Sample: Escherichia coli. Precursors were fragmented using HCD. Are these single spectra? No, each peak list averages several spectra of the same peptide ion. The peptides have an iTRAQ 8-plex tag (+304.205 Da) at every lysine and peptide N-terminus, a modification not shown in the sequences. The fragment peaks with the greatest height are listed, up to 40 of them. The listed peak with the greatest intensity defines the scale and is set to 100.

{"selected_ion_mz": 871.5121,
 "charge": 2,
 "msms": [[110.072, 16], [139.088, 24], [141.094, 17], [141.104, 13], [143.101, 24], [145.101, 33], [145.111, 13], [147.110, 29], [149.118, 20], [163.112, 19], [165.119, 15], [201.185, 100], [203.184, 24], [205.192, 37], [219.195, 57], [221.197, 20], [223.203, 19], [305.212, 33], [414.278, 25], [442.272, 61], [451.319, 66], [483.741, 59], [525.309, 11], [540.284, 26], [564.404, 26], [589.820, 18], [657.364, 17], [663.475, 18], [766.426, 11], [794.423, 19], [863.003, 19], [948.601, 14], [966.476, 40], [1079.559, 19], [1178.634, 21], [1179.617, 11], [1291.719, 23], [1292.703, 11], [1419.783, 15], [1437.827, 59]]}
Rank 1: HTNHGDIVIK
How sure: almost certain, 99%
Modifications: only the fixed ones
Molecular formula: C63[13C]14H128N22[15N]2O21
Calculated monoisotopic mass: 1741.0096 Da
Matched intensity: 51%
Cleavages seen: 7 of 9
Residues the ladder does not order: T2-N3, G5-D6
Fragment annotation: 110.072: immonium H | 305.212: intact tag | 414.278: a1 | 442.272: b1 | 451.319: y1 | 483.741: b6^2 | 525.309: b2-18 | 540.284: b7^2 | 564.404: y2 | 589.820: b8^2 | 657.364: b3 | 663.475: y3 | 766.426: a4 | 794.423: b4 | 863.003: parent-17^2 | 948.601: y6 | 966.476: b6 | 1079.559: b7 | 1178.634: b8 | 1179.617: b8 isotope | 1291.719: b9 | 1292.703: b9 isotope